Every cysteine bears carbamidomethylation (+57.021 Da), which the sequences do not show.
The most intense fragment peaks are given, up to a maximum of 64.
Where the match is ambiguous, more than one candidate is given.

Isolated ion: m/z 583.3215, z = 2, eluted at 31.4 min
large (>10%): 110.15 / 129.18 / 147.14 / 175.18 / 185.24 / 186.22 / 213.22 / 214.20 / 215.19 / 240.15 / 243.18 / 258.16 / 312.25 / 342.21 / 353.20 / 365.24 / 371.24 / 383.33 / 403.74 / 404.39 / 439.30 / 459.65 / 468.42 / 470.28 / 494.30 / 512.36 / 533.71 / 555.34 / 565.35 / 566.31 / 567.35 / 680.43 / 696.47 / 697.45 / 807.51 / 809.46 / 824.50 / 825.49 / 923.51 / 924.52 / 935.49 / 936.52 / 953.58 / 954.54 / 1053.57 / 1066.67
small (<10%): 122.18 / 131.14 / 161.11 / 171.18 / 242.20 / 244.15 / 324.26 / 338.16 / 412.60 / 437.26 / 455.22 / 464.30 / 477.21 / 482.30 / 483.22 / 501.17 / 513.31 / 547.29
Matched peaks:
  175.18 y1+ +R
  312.25 y2+ +H
  383.33 y3+ +A
  512.36 y4+ +E
  696.47 y6+ +LA
  824.50 y7+ +Q
  953.58 y8+ +E
  1066.67 y9+ +L
  213.22 b2+ +VL
  342.21 b3+ +E
  470.28 b4+ +Q
  365.24 y3-H2O+
  494.30 y4-H2O+
  807.51 y7-NH3+
  324.26 b3-H2O+
  185.24 a2+
  565.35 y5-H2O+ or b5-H2O+
  110.15 imm(H)
  513.31 y4+ 13C
  697.45 y6+ 13C
  825.49 y7+ 13C
  954.54 y8+ 13C
Putative peptide: VLEQLAEAHR, confident, 99%
Mods: none
Precursor mass error: +2.9 ppm
Backbone bonds with an ion: 8 of 9
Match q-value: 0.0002
From protein: Uncharacterized protein (Tb03.25B21.30, Q57XK5)
Measured neutral mass: 1164.628 Da

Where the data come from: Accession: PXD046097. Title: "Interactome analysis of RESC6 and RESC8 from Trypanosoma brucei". Taxon: Trypanosoma brucei. The study asks how the organizer protein RESC14 shapes protein interactions within the RNA editing substrate binding complex in Trypanosoma brucei mitochondria. RESC6 and RESC8 were TurboID-tagged in a RESC14 RNAi background, biotinylated mitochondrial proteins were pulled down with streptavidin, and the parental 29-13 cells served as the negative control. Sample conditions: strain: procyclic form 29-13; material: mitochondrial extract; extract: streptavidin pulldown of biotinylated proteins; genotype: RESC6-TurboID, RESC14 RNAi. Proteins were proteolysed with trypsin. MS2 spectra: HCD, acquired on Orbitrap Fusion Lumos. Fragment m/z values are accurate only to about 0.5.